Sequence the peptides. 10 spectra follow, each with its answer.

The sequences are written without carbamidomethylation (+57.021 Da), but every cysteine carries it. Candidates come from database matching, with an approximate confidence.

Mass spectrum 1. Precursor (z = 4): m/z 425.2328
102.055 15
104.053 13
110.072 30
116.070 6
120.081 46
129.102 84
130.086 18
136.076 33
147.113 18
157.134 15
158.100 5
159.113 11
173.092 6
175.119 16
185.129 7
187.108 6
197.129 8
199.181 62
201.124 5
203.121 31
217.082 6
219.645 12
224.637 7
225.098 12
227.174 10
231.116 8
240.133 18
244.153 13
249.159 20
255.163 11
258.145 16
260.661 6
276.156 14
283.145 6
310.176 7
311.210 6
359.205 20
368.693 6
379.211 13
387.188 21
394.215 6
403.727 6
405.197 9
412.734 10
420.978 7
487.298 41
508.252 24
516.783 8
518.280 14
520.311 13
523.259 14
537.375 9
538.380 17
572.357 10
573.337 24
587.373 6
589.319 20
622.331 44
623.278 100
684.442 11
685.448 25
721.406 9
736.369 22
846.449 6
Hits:
* HSKLAESVEKAIEEK, 99%
Error: +1.5 ppm
Organism: Homo sapiens
Fragment assignments: 129.102: y1-H2O; 110.072: imm H; 736.369: b7-NH3; 387.188: y3-H2O; 359.205: y6++; 589.319: y5; 130.086: y1-NH3; 147.113: y1; 258.145: y2-H2O; 102.055: imm E; 518.280: y4; 276.156: y2; 225.098: b2; 405.197: y3; 516.783: y9++; 420.978: precursor-NH3++++; 224.637: b4-H2O++; 394.215: b11+++; 846.449: y7

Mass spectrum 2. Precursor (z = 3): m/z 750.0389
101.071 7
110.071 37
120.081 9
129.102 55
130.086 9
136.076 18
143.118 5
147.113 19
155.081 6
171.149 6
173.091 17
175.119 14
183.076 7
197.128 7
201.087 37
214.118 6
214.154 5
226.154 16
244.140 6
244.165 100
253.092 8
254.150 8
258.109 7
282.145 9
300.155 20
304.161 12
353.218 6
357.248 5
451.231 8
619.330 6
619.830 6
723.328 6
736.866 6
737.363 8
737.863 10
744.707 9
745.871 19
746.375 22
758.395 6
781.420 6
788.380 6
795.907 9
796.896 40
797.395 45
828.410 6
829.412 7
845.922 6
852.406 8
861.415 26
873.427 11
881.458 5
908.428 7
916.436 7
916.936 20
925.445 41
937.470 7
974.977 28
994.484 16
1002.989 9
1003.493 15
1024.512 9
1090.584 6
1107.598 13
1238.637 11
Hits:
* EAVVQEPERSWFQTKEER, 90%
Error: +1.3 ppm
Organism: Homo sapiens
Fragment assignments: 797.395: y12++ isotope; 925.445: y14++; 796.896: y12++; 201.087: b2; 974.977: y15++; 861.415: y13++; 916.936: y14-NH3++; 300.155: b3; 173.091: a2; 175.119: y1; 304.161: y2; 120.081: imm F; 1024.512: y16++; 282.145: b3-H2O; 852.406: y13-H2O++; 101.071: imm Q; 937.470: y7; 916.436: y14-H2O++; 183.076: b2-H2O; 788.380: y12-NH3++

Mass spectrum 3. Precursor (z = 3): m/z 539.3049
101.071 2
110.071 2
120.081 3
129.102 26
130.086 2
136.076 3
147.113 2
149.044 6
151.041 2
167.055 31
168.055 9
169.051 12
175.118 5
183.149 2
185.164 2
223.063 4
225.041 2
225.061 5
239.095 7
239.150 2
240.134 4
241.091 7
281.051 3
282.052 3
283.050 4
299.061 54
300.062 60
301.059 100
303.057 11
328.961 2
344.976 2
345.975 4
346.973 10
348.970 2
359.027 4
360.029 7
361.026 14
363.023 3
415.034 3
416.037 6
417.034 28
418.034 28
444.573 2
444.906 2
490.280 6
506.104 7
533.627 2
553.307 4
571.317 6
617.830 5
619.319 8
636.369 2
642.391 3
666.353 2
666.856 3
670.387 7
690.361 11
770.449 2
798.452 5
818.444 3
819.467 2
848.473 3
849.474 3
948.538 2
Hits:
* ARELTVQKAEALMR, 90%
Error: +3.3 ppm
Organism: Homo sapiens
Fragment assignments: 690.361: y6; 619.319: y5; 670.387: b6; 490.280: y4; 571.317: b5; 798.452: b7; 175.118: y1; 553.307: b5-H2O; 642.391: a6; 818.444: y7; 533.627: precursor-NH3+++; 101.071: imm Q; 770.449: a7

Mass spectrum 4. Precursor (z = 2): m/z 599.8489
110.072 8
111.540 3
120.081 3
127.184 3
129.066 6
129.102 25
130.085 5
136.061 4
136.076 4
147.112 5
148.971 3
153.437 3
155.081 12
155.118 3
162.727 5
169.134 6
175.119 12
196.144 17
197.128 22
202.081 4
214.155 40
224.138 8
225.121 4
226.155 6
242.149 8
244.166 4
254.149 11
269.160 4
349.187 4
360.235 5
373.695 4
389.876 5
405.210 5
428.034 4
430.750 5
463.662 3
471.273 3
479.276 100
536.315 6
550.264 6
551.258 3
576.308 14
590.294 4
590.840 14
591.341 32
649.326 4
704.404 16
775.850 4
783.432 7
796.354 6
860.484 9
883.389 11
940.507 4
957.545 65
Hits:
* QLPGVKSEGKR, 99%
Error: +0.2 ppm
Organism: Homo sapiens
Fragment assignments: 479.276: y9++; 957.545: y9; 214.155: a2; 704.404: y6; 576.308: y5; 590.840: precursor-H2O++; 175.119: y1; 155.081: internal PG; 254.149: internal PGV; 224.138: b2-H2O; 242.149: b2; 430.750: y8++; 360.235: y3; 225.121: b2-NH3

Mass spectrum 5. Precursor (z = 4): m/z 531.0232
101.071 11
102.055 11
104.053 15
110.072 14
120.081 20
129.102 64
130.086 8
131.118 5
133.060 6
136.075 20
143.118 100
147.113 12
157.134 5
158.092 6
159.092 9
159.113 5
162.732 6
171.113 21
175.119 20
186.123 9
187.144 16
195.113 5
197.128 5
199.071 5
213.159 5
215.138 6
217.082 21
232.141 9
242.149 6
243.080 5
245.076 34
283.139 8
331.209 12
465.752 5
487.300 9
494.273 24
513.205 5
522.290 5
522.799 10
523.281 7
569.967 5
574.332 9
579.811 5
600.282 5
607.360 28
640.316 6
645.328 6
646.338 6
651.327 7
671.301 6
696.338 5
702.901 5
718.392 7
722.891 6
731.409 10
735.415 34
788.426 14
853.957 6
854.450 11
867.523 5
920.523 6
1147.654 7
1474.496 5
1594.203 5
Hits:
* AVDEMNGKELNGKQIYVGR, 99%
Error: -2.2 ppm
Fragment assignments: 143.118: a2; 245.076: internal DE; 735.415: y6; 607.360: y5; 494.273: y4; 217.082: internal DE-CO; 171.113: b2; 175.119: y1; 136.075: imm Y; 104.053: imm M; 788.426: y14++; 331.209: y3; 102.055: imm E; 101.071: imm Q; 731.409: y13++; 232.141: y2; 186.123: internal GK; 574.332: y10++; 718.392: y6-NH3; 1147.654: y10; 158.092: y1-NH3; 920.523: y8; 242.149: internal QI; 853.957: y15++; 722.891: y13-NH3++; 702.901: y12++

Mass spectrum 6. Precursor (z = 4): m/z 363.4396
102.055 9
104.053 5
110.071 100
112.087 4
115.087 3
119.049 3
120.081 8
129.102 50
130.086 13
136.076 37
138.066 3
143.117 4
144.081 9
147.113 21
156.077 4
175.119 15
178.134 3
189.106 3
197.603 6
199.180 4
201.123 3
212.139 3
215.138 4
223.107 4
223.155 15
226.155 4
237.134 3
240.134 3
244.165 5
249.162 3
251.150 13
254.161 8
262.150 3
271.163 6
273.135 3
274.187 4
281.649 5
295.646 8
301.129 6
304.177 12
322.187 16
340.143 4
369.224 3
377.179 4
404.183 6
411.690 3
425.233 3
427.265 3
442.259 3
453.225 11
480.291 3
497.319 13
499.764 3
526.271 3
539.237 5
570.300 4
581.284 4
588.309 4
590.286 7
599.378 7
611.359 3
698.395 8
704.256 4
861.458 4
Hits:
* HIAMHYSNPRPK, 99%
Error: -0.4 ppm
Organism: Homo sapiens
Fragment assignments: 110.071: imm H; 129.102: y1-H2O; 136.076: imm Y; 147.113: y1; 322.187: b3; 223.155: a2; 497.319: y4; 251.150: b2; 130.086: y1-NH3; 304.177: b3-H2O; 453.225: b4; 254.161: internal PR; 698.395: y6; 295.646: b5++; 590.286: b5; 301.129: internal HY; 244.165: y2; 104.053: imm M; 340.143: internal AMH; 377.179: b6++; 112.087: imm R-NH3; 226.155: y2-H2O; 861.458: y7; 499.764: y8++; 249.162: y4++; 611.359: y5; 480.291: y4-NH3; 411.690: b7-H2O++; 425.233: a4; 273.135: internal HY-CO

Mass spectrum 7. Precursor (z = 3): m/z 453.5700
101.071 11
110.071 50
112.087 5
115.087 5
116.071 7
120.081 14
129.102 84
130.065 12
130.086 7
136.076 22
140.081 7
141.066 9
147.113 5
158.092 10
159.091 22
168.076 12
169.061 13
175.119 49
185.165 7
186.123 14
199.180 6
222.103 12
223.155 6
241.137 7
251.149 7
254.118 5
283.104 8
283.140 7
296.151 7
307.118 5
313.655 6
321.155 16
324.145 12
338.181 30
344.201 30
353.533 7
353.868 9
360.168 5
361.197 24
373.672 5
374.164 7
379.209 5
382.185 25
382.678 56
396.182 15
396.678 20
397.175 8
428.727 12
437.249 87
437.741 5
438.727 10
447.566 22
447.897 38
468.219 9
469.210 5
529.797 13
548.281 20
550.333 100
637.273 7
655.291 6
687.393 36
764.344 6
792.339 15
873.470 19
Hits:
* QGDGKWHLVYR, 99%
Error: -0.7 ppm
Organism: Homo sapiens
Fragment assignments: 550.333: y4; 437.249: y3; 110.071: imm H; 175.119: y1; 447.897: precursor-NH3+++; 687.393: y5; 338.181: y2; 344.201: y5++; 136.076: imm Y; 159.091: imm W; 447.566: precursor-H2O+++; 396.678: b7-NH3++; 873.470: y6; 321.155: y2-NH3; 792.339: b7-NH3; 396.182: b7-H2O++; 186.123: internal GK; 529.797: y8++; 169.061: b2-NH3; 428.727: y6-NH3++; 324.145: internal WH; 168.076: b2-H2O; 101.071: a1; 158.092: a2; 468.219: b5-H2O; 353.868: y8+++ isotope; 283.104: b3-H2O; 251.149: internal HL; 353.533: y8+++; 296.151: internal WH-CO; 223.155: internal HL-CO; 112.087: imm R-NH3

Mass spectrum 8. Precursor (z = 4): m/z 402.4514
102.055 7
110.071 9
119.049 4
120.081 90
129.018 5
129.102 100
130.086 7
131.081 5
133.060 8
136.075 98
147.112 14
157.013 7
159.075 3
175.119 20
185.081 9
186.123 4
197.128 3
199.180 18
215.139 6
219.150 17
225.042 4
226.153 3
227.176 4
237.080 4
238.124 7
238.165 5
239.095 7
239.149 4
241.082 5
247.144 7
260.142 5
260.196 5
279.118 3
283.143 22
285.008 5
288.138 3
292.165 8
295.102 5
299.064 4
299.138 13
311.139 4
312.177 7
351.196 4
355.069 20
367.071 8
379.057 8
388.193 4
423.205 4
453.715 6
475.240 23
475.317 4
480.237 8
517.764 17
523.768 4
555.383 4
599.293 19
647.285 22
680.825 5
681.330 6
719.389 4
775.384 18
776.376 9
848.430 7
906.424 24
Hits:
* VFYYKMKGDYHR, 99%
Error: +0.2 ppm
Organism: Homo sapiens
Fragment assignments: 136.075: imm Y; 120.081: imm F; 906.424: y7; 475.240: y3; 647.285: y5; 283.143: internal FY-CO; 175.119: y1; 599.293: y9++; 775.384: y6; 219.150: a2; 517.764: y8++; 110.071: imm H; 292.165: internal YK; 238.124: y3++; 312.177: y2; 247.144: b2; 453.715: y7++; 681.330: y10++ isotope; 260.142: internal KM; 680.825: y10++; 186.123: internal KG; 423.205: internal YKM; 388.193: y6++; 311.139: internal FY

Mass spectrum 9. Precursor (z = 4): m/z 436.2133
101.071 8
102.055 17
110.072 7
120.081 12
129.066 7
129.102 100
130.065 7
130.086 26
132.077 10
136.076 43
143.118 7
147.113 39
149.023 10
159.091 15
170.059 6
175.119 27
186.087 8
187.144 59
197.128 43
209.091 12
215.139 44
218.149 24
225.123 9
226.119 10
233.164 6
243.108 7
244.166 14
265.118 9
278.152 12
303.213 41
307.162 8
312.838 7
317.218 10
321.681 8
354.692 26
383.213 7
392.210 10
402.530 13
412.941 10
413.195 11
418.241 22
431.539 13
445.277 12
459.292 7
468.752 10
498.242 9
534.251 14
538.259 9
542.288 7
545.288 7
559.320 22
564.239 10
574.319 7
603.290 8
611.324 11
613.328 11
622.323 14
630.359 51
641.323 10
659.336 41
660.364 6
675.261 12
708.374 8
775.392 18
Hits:
* NQYREDWKSKEMK, 90%
Error: -0.7 ppm
Organism: Homo sapiens
Fragment assignments: 129.102: y1-H2O; 136.076: imm Y; 147.113: y1; 130.086: y1-NH3; 102.055: imm E; 159.091: imm W; 622.323: y5; 278.152: y2; 468.752: y7++; 101.071: imm Q; 243.108: b2; 312.838: y7+++

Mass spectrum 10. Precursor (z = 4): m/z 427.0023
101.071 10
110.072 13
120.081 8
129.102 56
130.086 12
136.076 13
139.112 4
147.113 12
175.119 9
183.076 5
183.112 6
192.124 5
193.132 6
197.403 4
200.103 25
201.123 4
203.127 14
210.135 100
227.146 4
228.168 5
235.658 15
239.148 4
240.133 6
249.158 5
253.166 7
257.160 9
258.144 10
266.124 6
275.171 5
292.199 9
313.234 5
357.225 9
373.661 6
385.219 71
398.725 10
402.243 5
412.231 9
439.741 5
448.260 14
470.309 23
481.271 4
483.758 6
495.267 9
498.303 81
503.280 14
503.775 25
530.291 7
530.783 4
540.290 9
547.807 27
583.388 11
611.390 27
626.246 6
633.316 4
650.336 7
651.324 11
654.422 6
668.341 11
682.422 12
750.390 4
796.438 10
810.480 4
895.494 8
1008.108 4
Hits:
* IRDILAQVKQQHQK, 99%
Error: +0.4 ppm
Organism: Homo sapiens
Fragment assignments: 498.303: b4; 385.219: b3; 129.102: y1-H2O; 611.390: b5; 547.807: y9++; 503.775: y8-NH3++; 200.103: internal AQ; 470.309: a4; 448.260: y7++; 110.072: imm H; 147.113: y1; 130.086: y1-NH3; 682.422: b6; 651.324: y5-NH3; 668.341: y5; 583.388: a5; 258.144: y2-NH3; 398.725: y6++; 101.071: imm Q; 796.438: y6; 257.160: y2-H2O; 412.231: y3; 357.225: a3; 540.290: y4; 253.166: b2-NH3; 266.124: internal QH; 275.171: y2; 439.741: y7-NH3++; 228.168: internal VK; 481.271: b4-NH3; 810.480: b7

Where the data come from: Taxon: Homo sapiens. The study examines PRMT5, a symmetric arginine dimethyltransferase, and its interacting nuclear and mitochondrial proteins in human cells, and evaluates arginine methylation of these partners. Experimental condition: treatment: untreated. The digest was prepared with trypsin. For these measurements the instrument was Orbitrap Exploris 240 and fragmentation was done by HCD.